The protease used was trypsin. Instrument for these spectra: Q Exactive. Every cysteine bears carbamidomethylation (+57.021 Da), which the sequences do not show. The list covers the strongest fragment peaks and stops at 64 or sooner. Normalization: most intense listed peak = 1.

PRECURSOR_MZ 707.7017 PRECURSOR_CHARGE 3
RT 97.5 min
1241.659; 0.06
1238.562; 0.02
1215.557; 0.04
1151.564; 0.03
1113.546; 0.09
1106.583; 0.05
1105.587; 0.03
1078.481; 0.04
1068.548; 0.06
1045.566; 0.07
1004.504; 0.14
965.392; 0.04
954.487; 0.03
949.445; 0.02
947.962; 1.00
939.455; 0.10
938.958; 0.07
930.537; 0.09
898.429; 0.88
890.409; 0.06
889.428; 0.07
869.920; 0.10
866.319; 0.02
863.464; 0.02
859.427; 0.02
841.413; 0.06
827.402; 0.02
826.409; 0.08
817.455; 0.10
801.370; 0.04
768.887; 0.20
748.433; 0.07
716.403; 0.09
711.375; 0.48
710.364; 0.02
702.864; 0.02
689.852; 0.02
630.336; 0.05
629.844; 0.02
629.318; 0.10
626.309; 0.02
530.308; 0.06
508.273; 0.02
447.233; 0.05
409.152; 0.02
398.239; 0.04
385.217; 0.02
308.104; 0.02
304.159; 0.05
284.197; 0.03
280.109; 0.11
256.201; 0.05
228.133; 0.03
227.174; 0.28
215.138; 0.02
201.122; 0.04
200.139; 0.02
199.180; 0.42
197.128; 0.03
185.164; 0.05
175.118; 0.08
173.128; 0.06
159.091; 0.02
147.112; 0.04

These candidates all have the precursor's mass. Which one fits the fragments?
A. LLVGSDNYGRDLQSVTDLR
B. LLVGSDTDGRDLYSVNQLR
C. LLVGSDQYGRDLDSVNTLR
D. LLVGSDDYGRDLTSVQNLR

Selected: D, LLVGSDDYGRDLTSVQNLR.

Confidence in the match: secure
Explained peaks:
y1	175.118
int(LT-18)	197.128
a2	199.180
int(VQ-28)	200.139
int(LT)	215.138
b2	227.174
int(VQ)	228.133
y3-17	385.217
y11^2+	629.844
y12-17^2+	702.864
y12^2+	711.375
y6	716.403
y13^2+	768.887
y7	817.455
y14^2+	826.409
y15^2+	869.920
y16-18^2+	889.428
y16^2+	898.429
y8	930.537
y17-18^2+	938.958
y17-17^2+	939.455
y17^2+	947.962
y18^2+	1004.504
y9	1045.566
y11-17	1241.659